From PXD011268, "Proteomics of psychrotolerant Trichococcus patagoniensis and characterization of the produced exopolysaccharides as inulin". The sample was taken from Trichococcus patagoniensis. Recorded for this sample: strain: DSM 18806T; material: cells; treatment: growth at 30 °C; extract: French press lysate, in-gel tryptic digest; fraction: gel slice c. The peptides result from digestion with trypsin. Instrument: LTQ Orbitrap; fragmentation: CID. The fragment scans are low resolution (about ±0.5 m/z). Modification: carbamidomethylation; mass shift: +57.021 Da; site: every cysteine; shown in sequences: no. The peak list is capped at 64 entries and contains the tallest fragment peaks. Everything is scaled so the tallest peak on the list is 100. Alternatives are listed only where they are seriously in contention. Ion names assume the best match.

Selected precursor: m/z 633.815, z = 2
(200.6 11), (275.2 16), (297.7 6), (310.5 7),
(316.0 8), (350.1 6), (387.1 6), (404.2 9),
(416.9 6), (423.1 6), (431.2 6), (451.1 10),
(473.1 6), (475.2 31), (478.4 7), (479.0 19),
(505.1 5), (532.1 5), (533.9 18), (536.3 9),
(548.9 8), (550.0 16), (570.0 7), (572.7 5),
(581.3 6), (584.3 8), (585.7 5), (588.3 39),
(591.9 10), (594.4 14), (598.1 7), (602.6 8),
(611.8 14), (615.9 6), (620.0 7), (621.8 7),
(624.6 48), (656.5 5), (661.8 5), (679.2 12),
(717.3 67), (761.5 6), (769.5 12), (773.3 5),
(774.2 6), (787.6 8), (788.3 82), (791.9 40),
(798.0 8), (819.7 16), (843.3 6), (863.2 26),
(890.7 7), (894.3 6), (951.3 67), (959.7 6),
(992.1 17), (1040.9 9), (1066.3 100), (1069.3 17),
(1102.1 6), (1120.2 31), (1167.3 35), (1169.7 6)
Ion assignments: y3 at 275.2, y4 at 404.2, y5 at 475.2, y6 at 588.3, y7 at 717.3, y8 at 788.3, y9 at 951.3, y10 at 1066.3, y10++ at 533.9, y11 at 1167.3, y11++ at 584.3, b3 at 316.0, b4 at 479.0, b5 at 550.0, b6 at 679.2, b8 at 863.2, b9 at 992.1, b11 at 1120.2, y4-NH3 at 387.1, b5-H2O at 532.1, b7-H2O at 774.2, a4 at 451.1, p-H2O++ at 624.6
Matches:
1. VTDYAEIAEGAK (99%)
Modified residues: none | Calculated mass: 1265.6139 Da | Share of listed intensity explained: 66% | Backbone bonds with an ion: 10 of 11 | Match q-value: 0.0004 | Protein's organism: Trichococcus patagoniensis | Observed mass: 1265.615 Da